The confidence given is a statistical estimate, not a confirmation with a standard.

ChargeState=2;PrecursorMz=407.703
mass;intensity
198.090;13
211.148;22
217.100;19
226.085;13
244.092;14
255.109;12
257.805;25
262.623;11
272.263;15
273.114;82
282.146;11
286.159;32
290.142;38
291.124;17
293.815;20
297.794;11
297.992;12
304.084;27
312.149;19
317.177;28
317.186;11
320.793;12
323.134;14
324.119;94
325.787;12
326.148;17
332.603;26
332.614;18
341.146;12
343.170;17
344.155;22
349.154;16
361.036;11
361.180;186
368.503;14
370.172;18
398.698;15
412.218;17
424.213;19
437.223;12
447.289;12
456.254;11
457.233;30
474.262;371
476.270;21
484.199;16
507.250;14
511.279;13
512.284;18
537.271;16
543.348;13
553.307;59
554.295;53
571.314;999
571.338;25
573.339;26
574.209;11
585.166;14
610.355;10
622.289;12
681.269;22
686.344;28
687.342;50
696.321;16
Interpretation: QDPLADR, 98%
PTMs: none | Molecular formula: C33H55N11O13 | Monoisotopic mass: 813.3981 Da | Protein: Major vault protein (MVP, Q3SYU9) | Protein positions: 431-437 | Protein's organism: Bos taurus
Fragment ions: y(2) = 290.142; y(3) = 361.180; y(4) = 474.262; y(5) = 571.314; y(5)(2+) = 286.159; y(6) = 686.344; b(2) = 244.092; b(3) = 341.146; y(2)-17 = 273.114; y(3)-18 = 343.170; y(3)-17 = 344.155; y(4)-18 = 456.254; y(4)-17 = 457.233; y(5)-18 = 553.307; y(5)-17 = 554.295; b(2)-18 = 226.085; b(3)-18 = 323.134; b(3)-17 = 324.119; b(5)-18 = 507.250; b(6)-18 = 622.289; p-18(2+) = 398.698

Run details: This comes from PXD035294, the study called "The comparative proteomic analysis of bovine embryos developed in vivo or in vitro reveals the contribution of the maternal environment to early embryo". The biological material was derived from Bos taurus. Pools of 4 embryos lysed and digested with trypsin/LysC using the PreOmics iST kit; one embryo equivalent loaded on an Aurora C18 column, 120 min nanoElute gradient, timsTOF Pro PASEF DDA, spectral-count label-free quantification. Sample details: material: pool of 4 embryos; time: 4-6 cell stage. The peptides come from proteins digested with trypsin. Instrument of acquisition: timsTOF.